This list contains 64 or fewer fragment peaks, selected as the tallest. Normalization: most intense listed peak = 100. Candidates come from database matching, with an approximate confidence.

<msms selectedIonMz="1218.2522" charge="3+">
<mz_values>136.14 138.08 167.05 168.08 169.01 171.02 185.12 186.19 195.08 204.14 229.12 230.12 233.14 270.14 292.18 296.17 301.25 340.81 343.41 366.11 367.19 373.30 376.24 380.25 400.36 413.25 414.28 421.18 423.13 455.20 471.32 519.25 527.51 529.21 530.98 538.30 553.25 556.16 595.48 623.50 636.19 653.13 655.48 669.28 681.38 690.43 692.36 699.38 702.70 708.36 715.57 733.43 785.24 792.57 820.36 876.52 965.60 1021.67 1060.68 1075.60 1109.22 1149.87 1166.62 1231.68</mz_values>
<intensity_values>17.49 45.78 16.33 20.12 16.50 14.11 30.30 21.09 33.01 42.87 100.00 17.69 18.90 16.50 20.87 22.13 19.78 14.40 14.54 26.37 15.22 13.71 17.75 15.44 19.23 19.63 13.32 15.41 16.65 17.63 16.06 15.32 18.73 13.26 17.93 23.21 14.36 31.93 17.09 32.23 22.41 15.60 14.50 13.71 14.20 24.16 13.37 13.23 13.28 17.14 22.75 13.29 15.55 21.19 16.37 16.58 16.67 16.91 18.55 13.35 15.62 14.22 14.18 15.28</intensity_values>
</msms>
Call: not identified
Precursor neutral mass: 3651.735 Da

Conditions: The specimen is from Mus musculus. Instrument: Orbitrap Fusion Lumos. The fragment scans are low resolution (about ±0.5 m/z).